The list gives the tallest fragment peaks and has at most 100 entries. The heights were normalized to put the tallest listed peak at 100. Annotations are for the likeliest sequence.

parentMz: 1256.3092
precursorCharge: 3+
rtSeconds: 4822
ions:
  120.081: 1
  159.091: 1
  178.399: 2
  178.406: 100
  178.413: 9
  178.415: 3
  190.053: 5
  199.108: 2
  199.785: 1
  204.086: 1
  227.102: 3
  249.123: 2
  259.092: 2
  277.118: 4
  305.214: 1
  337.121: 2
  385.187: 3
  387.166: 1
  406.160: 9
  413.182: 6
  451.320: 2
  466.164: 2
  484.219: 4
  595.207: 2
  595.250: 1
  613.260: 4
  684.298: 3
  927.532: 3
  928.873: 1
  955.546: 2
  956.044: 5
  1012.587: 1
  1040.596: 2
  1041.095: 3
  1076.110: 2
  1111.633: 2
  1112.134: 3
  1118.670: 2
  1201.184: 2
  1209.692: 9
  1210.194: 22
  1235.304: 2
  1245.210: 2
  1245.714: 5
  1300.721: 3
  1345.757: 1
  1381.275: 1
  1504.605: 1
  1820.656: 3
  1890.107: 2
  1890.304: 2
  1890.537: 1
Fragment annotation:
- y1, 451.320
- y10, 1300.721
- y16^2, 955.546
- y18^2, 1040.596
- y19^2, 1076.110
- y20^2, 1111.633
- y22^2, 1209.692
- y23^2, 1245.210
- b1, 190.053
- b2, 337.121
- b3, 466.164
- b4, 595.207
- y22-17^2, 1201.184
- immonium F, 120.081
- immonium W, 159.091
- cleaved tag, 305.214
- y18^2 isotope, 1041.095
- y20^2 isotope, 1112.134
- y22^2 isotope, 1210.194
- y23^2 isotope, 1245.714
Putative IDs:
1. [+42.0106]-M[+15.9949]FEEPEWAEAAPVAAGLGPVISRPPPAASSQNK[+304.2071] [90%]
Formula: C162[13C]7H261N41[15N]2O52S
Monoisotopic mass: 3765.8997 Da
Mass error: +1.6 ppm
Intensity explained: 28%
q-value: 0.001
Protein: Ribosomal RNA-processing protein 8 (RRP8, O43159)
Protein positions: 1-33
Precursor neutral mass: 3765.906 Da

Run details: Sampled organism(s): Homo sapiens. The proteins had been digested by trypsin. Instrument: Orbitrap Fusion Lumos (fragmentation by HCD).